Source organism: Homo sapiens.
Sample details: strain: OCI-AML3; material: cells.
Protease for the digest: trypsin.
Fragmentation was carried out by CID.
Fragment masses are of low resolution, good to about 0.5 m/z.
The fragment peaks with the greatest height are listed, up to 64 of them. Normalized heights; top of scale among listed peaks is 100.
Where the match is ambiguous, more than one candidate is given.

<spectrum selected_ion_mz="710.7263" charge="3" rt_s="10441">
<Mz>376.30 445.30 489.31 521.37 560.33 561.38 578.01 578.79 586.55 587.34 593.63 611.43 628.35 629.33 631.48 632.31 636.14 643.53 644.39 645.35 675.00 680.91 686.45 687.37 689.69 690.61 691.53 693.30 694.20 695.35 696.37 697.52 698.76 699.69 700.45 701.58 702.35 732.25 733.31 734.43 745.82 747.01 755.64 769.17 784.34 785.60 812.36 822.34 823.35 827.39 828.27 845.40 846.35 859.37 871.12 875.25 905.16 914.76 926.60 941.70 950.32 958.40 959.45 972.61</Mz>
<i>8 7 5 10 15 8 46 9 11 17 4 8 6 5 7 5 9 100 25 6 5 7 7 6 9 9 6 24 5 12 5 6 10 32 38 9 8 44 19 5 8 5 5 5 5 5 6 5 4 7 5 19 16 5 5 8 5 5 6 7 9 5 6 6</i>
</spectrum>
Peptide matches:
1. [+229.1629]-SSVAADVISLLLN[+0.9840]GDGGVGR (80%)
Observed mass: 2129.157 Da
Annotation:
  445.30 y5
  560.33 y6 +D
  732.25 y8 +N[+0.9840]G
  845.40 y9 +L
  958.40 y10 +L
  859.37 b7
  972.61 b8 +I
  643.53 b11++ +SLL
  699.69 b12++ +L
  950.32 b18++
  827.39 y9-H2O
  578.01 b10-H2O++
  376.30 a2
  733.31 y8 isotope